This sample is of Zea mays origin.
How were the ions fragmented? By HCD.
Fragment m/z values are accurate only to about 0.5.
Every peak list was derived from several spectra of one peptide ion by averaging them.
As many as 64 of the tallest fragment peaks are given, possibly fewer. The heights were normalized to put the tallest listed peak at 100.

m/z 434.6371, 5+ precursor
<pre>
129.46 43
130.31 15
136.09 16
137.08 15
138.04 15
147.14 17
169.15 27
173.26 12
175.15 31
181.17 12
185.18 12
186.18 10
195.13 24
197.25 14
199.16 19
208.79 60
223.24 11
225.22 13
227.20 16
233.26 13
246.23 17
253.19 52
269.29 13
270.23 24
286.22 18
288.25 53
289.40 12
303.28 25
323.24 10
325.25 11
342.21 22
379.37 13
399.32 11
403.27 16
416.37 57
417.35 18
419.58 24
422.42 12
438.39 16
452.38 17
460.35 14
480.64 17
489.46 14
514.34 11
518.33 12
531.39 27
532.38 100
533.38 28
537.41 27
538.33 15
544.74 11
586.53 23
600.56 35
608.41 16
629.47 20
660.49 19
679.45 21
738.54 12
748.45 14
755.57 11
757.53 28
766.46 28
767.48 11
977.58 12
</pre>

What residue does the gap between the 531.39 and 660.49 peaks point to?
For a gap of 129.10, the match is glutamate (E), with residue mass 129.04.

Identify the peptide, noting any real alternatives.
1. LRFDFSHGKPVQPEDLRK | 99%

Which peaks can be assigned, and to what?
y1	147.14
y3^2	208.79
b2-17	253.19
b2	270.23
y2-17	286.22
y2	303.28
y6^2	379.37
b3-18 or y3-17	399.32
y3	416.37
b7^2	452.38
b4-18 or y4-17	514.34
y4	531.39
b4	532.38
b4 isotope	533.38
y5	660.49
b5	679.45
b6-18	748.45
b13^2	755.57
y6	757.53
b6	766.46
b6 isotope	767.48

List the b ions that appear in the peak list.
b2, b4, b5, b6, b7 and b13.

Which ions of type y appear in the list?
y1, y2, y3, y4, y5 and y6.

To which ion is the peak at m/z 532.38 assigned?
The m/z 532.38 peak is b4, meaning the first 4 residues (LRFD), charge 1+.

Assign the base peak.
Peak m/z 532.38 -> b4: the first 4 residues (LRFD), charge 1+.